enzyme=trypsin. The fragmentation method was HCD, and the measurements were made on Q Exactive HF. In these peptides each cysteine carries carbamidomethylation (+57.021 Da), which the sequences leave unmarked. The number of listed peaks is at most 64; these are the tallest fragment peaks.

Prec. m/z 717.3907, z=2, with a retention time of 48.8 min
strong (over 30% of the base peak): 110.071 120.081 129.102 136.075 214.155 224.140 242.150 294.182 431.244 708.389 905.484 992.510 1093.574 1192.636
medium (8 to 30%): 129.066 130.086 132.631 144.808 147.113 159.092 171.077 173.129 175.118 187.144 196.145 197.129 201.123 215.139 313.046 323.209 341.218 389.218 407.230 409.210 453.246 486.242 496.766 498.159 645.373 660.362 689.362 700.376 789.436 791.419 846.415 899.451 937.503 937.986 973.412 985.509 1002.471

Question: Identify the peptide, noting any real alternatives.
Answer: QIVTSPYTIHFK
Estimated confidence: secure, 99%

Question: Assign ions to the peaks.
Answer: 110.07 imm(H), 120.08 imm(F), 129.10 y1-H2O, 130.09 y1-NH3, 136.08 imm(Y), 147.11 y1, 173.13 internal-VT-CO, 187.14 internal-TI-CO, 197.13 internal-TI-H2O, 201.12 internal-VT, 214.16 a2, 215.14 internal-TI, 224.14 b2-H2O, 242.15 b2, 294.18 y2, 323.21 b3-H2O, 341.22 b3, 431.24 y3, 453.25 y7²⁺, 496.77 y8²⁺, 645.37 y5, 708.39 precursor-H2O²⁺, 791.42 y6-NH3, 905.48 y7, 992.51 y8, 1093.57 y9, 1192.64 y10

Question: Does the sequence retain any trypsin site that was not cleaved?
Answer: Missed cleavages: none.

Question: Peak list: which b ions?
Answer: b2 and b3.

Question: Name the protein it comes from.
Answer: Complement component C3 isoform 3 (LOC118312169, A0A2U9BPE7), residues 351 to 362 (not unique: other genes encoding it, 2).

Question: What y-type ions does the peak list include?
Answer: y1, y2, y3, y5, y7, y8, y9 and y10.